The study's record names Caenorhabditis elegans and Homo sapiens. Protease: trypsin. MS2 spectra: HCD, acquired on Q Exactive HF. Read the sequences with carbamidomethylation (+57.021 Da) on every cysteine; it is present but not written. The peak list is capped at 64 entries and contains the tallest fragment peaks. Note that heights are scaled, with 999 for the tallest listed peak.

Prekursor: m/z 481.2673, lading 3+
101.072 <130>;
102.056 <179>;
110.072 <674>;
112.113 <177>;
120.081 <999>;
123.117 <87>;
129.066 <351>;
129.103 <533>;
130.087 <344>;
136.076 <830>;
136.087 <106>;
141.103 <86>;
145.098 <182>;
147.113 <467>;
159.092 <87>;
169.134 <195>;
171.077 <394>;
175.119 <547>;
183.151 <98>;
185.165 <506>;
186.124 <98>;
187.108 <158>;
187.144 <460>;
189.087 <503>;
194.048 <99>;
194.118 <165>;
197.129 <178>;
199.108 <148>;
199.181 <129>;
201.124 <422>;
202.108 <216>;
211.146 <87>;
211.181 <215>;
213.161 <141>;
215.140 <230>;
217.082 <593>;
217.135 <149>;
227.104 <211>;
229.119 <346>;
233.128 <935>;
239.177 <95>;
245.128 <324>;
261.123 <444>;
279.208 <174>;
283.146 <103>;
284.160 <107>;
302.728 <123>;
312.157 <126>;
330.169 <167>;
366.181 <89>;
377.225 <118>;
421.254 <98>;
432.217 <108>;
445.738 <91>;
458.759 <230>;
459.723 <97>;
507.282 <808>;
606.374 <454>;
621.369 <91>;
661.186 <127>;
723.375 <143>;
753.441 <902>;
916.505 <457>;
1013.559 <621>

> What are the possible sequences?
1. TDLVPYFGKFVR, near certain

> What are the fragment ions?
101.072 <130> ?;
102.056 <179> ?;
110.072 <674> ?;
112.113 <177> ?;
120.081 <999> imm F;
123.117 <87> ?;
129.066 <351> ?;
129.103 <533> ?;
130.087 <344> ?;
136.076 <830> imm Y;
136.087 <106> ?;
141.103 <86> ?;
145.098 <182> ?;
147.113 <467> ?;
159.092 <87> ?;
169.134 <195> int VP-CO;
171.077 <394> ?;
175.119 <547> y1;
183.151 <98> ?;
185.165 <506> int LV-CO;
186.124 <98> int GK;
187.108 <158> ?;
187.144 <460> ?;
189.087 <503> a2;
194.048 <99> ?;
194.118 <165> ?;
197.129 <178> int VP;
199.108 <148> ?;
199.181 <129> ?;
201.124 <422> int DL-CO;
202.108 <216> ?;
211.146 <87> ?;
211.181 <215> ?;
213.161 <141> int LV;
215.140 <230> ?;
217.082 <593> b2;
217.135 <149> ?;
227.104 <211> ?;
229.119 <346> int DL;
233.128 <935> int PY-CO;
239.177 <95> ?;
245.128 <324> ?;
261.123 <444> int PY;
279.208 <174> ?;
283.146 <103> ?;
284.160 <107> ?;
302.728 <123> ?;
312.157 <126> b3-H2O;
330.169 <167> b3;
366.181 <89> ?;
377.225 <118> y6++;
421.254 <98> y3;
432.217 <108> ?;
445.738 <91> ?;
458.759 <230> y7++;
459.723 <97> ?;
507.282 <808> y8++;
606.374 <454> y5;
621.369 <91> ?;
661.186 <127> ?;
723.375 <143> ?;
753.441 <902> y6;
916.505 <457> y7;
1013.559 <621> y8

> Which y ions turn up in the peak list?
y1, y3, y5, y6, y7 and y8.